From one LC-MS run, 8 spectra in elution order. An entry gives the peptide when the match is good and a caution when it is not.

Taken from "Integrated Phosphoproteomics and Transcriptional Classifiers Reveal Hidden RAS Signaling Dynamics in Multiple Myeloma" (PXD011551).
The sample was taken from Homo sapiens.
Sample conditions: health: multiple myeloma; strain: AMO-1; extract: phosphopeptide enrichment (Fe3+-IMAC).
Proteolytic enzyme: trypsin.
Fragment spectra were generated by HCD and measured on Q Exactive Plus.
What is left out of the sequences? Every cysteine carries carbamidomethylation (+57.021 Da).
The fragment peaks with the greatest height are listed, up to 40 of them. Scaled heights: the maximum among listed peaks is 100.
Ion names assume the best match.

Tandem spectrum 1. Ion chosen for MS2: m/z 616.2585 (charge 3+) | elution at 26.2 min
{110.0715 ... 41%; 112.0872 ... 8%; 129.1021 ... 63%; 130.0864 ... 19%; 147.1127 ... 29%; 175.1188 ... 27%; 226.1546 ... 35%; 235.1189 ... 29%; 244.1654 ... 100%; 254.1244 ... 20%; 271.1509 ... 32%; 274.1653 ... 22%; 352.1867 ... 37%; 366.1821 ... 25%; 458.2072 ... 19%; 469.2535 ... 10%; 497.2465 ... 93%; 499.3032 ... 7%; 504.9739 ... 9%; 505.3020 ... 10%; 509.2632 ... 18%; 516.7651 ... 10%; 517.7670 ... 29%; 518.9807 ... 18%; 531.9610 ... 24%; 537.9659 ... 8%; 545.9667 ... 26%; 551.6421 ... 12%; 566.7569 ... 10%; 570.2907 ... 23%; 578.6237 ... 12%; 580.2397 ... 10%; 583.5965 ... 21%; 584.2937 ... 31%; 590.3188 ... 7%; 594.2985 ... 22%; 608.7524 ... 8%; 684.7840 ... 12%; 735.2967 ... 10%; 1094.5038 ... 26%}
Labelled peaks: 147.1127 (y1 +K), 244.1654 (y2 +P), 590.3188 (y6), 271.1509 (b2 +NR), 497.2465 (b4 +PE), 594.2985 (b5 +P), 366.1821 (b6²⁺ +H), 129.1021 (y1-H2O), 130.0864 (y1-NH3), 226.1546 (y2-H2O), 254.1244 (b2-NH3), 458.2072 (b8-H3PO4²⁺), 580.2397 (b10-H3PO4²⁺), 608.7524 (b11-H3PO4²⁺), 469.2535 (a4), 583.5965 (parent-H3PO4³⁺), 235.1189 (internal PH), 110.0715 (immonium H), 112.0872 (immonium R-NH3)
Suggested sequence: NRPEPHS(ph)DEN(deam)GSTTPK
Confidence: 90%
Calculated mass: 1845.7531 Da; Measured neutral mass: 1845.754 Da

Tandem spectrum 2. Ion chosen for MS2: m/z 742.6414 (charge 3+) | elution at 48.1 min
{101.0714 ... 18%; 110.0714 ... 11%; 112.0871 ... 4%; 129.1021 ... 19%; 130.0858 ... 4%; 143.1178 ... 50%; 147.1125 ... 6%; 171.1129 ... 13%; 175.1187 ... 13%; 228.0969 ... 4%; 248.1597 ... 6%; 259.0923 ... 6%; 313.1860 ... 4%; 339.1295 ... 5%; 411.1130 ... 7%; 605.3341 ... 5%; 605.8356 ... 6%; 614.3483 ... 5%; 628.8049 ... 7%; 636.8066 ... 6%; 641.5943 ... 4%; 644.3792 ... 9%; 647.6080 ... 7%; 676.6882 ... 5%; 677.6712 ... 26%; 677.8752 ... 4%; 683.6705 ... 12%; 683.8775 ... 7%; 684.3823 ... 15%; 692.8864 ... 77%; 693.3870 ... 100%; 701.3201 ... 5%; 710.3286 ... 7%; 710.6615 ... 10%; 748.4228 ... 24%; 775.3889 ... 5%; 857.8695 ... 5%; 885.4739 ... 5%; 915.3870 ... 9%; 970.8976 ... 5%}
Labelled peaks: 147.1125 (y1 +K), 248.1597 (y2 +T), 748.4228 (y7), 885.4739 (y8 +H), 636.8066 (y11²⁺ +EEE), 701.3201 (y12²⁺ +E), 171.1129 (b2 +GL), 129.1021 (y1-H2O), 130.0858 (y1-NH3), 857.8695 (y15-H3PO4²⁺), 915.3870 (y16-H3PO4²⁺), 143.1178 (a2), 313.1860 (internal PSK), 101.0714 (immonium Q), 110.0714 (immonium H)
Suggested sequence: GLQDS(ph)DEEEEEHPSKTSTK
Confidence: 99%
Calculated mass: 2224.9009 Da; Measured neutral mass: 2224.902 Da

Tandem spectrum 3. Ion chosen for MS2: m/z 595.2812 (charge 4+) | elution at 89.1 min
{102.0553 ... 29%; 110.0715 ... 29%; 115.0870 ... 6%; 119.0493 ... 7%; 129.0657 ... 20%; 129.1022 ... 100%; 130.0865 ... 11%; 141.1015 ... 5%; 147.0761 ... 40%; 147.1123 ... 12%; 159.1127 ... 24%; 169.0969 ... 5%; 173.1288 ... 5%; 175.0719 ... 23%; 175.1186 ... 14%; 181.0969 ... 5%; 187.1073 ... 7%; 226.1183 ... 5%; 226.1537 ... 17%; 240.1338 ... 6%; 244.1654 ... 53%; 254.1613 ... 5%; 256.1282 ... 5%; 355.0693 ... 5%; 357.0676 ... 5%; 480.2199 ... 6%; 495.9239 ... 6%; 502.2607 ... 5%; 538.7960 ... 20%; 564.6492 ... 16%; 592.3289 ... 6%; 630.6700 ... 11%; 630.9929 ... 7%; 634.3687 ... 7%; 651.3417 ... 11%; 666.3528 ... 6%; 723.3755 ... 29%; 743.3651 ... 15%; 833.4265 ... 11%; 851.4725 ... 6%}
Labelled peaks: 147.1123 (y1 +K), 244.1654 (y2 +P), 666.3528 (y6), 723.3755 (y7 +G), 851.4725 (y8 +K), 538.7960 (y10²⁺ +PQ), 175.0719 (b2 +SS), 129.1022 (y1-H2O), 130.0865 (y1-NH3), 226.1537 (y2-H2O), 256.1282 (b3-H2O), 147.0761 (a2), 110.0715 (immonium H)
Suggested sequence: SSVDT(ph)PPRLST(ph)PQKGPSTHPK as its M+1 isotope
Confidence: 40%
Alternatives: SSVDTPPRLS(ph)T(ph)PQKGPSTHPK as its M+1 isotope - 25%; SSVDT(ph)PPRLS(ph)TPQKGPSTHPK as its M+1 isotope - 20%
The peaks do not settle the modification site.
Measured neutral mass: 2377.096 Da (M+1 peak)

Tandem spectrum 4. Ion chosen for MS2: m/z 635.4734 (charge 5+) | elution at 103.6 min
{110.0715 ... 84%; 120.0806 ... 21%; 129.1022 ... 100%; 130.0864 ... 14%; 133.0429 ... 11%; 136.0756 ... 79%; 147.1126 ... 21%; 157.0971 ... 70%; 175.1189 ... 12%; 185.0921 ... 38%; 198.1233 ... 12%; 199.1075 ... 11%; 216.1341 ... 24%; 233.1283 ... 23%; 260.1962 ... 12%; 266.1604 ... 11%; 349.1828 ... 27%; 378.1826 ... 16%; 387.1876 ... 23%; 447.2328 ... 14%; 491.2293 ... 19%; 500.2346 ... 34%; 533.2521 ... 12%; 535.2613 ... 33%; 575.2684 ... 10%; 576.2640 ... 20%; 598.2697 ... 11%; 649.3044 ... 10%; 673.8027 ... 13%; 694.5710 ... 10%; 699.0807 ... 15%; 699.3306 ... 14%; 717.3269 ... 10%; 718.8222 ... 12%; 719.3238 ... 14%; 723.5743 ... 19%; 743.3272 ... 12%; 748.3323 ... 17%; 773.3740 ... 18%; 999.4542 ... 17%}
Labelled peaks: 175.1189 (y1 +R), 349.1828 (y3 +SS), 535.2613 (y4 +W), 773.3740 (y6 +HT), 387.1876 (y6²⁺), 999.4542 (y8 +PE), 500.2346 (y8²⁺), 185.0921 (b2 +SP), 378.1826 (y6-H2O²⁺), 491.2293 (y8-H2O²⁺), 717.3269 (b7-H3PO4), 157.0971 (a2), 198.1233 (internal KS-H2O), 216.1341 (internal KS), 266.1604 (internal HK), 110.0715 (immonium H), 120.0806 (immonium F), 136.0756 (immonium Y)
Suggested sequence: SPYGSRS(ph)PFEHSVEHKST(ph)PEHTWSSR as its M+1 isotope
Confidence: 25%
Alternatives: SPYGSRS(ph)PFEHSVEHKS(ph)TPEHTWSSR as its M+1 isotope - 20%; SPYGSRS(ph)PFEHS(ph)VEHKSTPEHTWSSR as its M+1 isotope - 15%; SPYGS(ph)RSPFEHSVEHKST(ph)PEHTWSSR as its M+1 isotope - 5%
The peaks do not settle the modification site.
Measured neutral mass: 3172.331 Da (M+1 peak)

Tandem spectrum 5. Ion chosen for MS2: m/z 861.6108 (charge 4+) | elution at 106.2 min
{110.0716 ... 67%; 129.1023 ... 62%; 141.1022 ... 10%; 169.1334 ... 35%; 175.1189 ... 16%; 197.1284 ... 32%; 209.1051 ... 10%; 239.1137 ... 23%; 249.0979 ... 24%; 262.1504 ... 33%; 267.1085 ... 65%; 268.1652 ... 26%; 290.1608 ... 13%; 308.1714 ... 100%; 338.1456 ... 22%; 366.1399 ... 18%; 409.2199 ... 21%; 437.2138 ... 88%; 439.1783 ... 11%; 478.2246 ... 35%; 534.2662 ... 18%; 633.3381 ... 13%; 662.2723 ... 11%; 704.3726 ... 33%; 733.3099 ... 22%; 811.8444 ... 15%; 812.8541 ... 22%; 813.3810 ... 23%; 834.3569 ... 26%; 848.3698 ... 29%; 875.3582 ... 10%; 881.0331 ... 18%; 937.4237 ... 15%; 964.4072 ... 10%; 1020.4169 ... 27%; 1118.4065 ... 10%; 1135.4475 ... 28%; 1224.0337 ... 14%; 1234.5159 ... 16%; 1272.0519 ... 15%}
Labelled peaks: 175.1189 (y1 +R), 262.1504 (y2 +S), 478.2246 (y4 +SE), 1118.4065 (y10), 308.1714 (b3 +VAH), 437.2138 (b4 +E), 534.2662 (b5 +P), 633.3381 (b6 +V), 704.3726 (b7 +A), 848.3698 (b15²⁺), 662.2723 (y6-H3PO4), 733.3099 (y7-H3PO4), 834.3569 (y8-H3PO4), 1020.4169 (y10-H3PO4), 1135.4475 (y11-H3PO4), 1234.5159 (y12-H3PO4), 290.1608 (b3-H2O), 409.2199 (a4), 169.1334 (internal PV-CO), 197.1284 (internal PV), 209.1051 (internal AH), 239.1137 (internal HE-CO), 249.0979 (internal HE-H2O), 267.1085 (internal HE), 268.1652 (internal PVA), 338.1456 (internal AHE), 110.0716 (immonium H)
Suggested sequence: VAHEPVAPPEDKES(ph)ESEAKVDGETAS(ph)DSESR as its M+1 isotope
Confidence: 60%
Alternatives: VAHEPVAPPEDKESES(ph)EAKVDGETAS(ph)DSESR as its M+1 isotope - 35%
The peaks do not settle the modification site.
Measured neutral mass: 3442.414 Da (M+1 peak)

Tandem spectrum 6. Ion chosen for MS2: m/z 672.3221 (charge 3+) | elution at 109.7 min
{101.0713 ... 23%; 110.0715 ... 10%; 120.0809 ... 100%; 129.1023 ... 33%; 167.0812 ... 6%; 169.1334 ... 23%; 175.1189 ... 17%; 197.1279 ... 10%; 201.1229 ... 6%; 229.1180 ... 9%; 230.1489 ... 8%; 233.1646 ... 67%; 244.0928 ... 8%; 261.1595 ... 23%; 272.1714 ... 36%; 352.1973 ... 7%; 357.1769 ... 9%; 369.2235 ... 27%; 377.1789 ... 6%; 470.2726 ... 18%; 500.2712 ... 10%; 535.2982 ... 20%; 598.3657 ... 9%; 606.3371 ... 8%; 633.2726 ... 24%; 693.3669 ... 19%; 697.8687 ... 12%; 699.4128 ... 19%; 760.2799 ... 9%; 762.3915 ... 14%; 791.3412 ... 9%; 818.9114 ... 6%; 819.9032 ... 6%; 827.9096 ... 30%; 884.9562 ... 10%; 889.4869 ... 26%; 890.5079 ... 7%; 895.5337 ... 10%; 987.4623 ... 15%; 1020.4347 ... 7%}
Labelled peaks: 175.1189 (y1 +R), 272.1714 (y2 +P), 369.2235 (y3 +P), 470.2726 (y4 +T), 598.3657 (y5 +K), 699.4128 (y6 +T), 895.5337 (y8 +PV), 261.1595 (b2 +FL), 352.1973 (y3-NH3), 697.8687 (y12-H3PO4²⁺), 762.3915 (y13-H3PO4²⁺), 827.9096 (y14-H3PO4²⁺), 1020.4347 (b8-H3PO4), 233.1646 (a2), 169.1334 (internal PV-CO), 197.1279 (internal PV), 201.1229 (internal VT), 230.1489 (internal TK), 120.0809 (immonium F)
Suggested sequence: FLMECRNS(ph)PVTKTPPR as its M+2 isotope
Confidence: 99%
Calculated mass: 2011.9373 Da; Measured neutral mass: 2013.944 Da (M+2 peak)

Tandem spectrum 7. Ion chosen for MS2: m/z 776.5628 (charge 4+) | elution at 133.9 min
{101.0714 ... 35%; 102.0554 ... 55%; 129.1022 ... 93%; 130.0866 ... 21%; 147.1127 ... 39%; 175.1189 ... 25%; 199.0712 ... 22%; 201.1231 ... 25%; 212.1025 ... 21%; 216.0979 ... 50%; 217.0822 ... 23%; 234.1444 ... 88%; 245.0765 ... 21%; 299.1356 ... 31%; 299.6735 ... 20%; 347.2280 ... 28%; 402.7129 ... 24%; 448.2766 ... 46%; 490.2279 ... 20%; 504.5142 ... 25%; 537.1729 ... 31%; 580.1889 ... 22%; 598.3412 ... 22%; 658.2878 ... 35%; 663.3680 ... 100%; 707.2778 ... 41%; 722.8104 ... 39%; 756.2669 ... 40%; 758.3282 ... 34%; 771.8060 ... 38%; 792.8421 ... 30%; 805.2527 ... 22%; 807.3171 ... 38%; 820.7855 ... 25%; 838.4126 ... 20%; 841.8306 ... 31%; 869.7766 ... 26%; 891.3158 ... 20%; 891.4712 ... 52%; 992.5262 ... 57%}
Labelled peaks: 147.1127 (y1 +K), 234.1444 (y2 +S), 347.2280 (y3 +I), 448.2766 (y4 +T), 663.3680 (y6 +SQ), 891.4712 (y8 +DL), 992.5262 (y9 +T), 598.3412 (b5), 299.6735 (b5²⁺), 805.2527 (b12²⁺), 537.1729 (b12³⁺), 869.7766 (b13²⁺ +E), 580.1889 (b13³⁺), 129.1022 (y1-H2O), 130.0866 (y1-NH3), 402.7129 (b7-H3PO4²⁺), 756.2669 (b12-H3PO4²⁺), 820.7855 (b13-H3PO4²⁺), 199.0712 (internal TD-H2O), 201.1231 (internal LS), 216.0979 (internal SQ), 217.0822 (internal TD), 245.0765 (internal ED), 101.0714 (immonium Q), 102.0554 (immonium E)
Suggested sequence: RGLRDS(ph)HS(ph)S(ph)EEDEASSQTDLSQTISK
Confidence: 85%
Calculated mass: 3102.2217 Da; Measured neutral mass: 3102.222 Da

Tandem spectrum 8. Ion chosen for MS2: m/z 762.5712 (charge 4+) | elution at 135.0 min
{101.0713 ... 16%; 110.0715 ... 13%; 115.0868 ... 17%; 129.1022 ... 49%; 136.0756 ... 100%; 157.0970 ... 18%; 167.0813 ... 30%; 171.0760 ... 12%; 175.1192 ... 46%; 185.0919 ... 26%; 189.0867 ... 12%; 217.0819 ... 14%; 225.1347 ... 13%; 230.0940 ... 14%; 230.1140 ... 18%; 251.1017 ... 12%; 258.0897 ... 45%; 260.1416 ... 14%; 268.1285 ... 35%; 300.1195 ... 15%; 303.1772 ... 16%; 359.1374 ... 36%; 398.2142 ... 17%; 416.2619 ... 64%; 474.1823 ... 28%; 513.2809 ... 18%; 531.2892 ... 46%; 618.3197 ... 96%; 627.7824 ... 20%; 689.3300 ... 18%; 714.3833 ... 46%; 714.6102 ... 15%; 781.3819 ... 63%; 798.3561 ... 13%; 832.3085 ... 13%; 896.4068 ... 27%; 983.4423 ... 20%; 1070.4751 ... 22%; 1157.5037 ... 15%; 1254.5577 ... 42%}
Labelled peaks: 175.1192 (y1 +R), 303.1772 (y2 +Q), 416.2619 (y3 +L), 531.2892 (y4 +D), 618.3197 (y5 +S), 781.3819 (y6 +Y), 896.4068 (y7 +D), 983.4423 (y8 +S), 1070.4751 (y9 +S), 1157.5037 (y10 +S), 1254.5577 (y11 +P), 627.7824 (y11²⁺), 260.1416 (b2 +MK), 513.2809 (y4-H2O), 689.3300 (b7-H3PO4), 157.0970 (internal PS-CO), 167.0813 (internal PS-H2O), 171.0760 (internal TS-H2O), 185.0919 (internal PS), 189.0867 (internal TS), 217.0819 (internal SE), 230.0940 (internal PC-CO), 230.1140 (internal TQ), 251.1017 (internal YS), 258.0897 (internal PC), 359.1374 (internal PCT), 474.1823 (internal PSSSD), 101.0713 (immonium Q), 136.0756 (immonium Y)
Suggested sequence: MKS(ph)SSSVTTSETQPCTPSSSDYSDLQR as its M+1 isotope
Confidence: 20%
Alternatives: MKSS(ph)SSVTTSETQPCTPSSSDYSDLQR as its M+1 isotope - 15%; MKSSS(ph)SVTTSETQPCTPSSSDYSDLQR as its M+1 isotope - 15%; MKSSSS(ph)VTTSETQPCTPSSSDYSDLQR as its M+1 isotope - 15%
The peaks do not settle the modification site.
Measured neutral mass: 3046.256 Da (M+1 peak)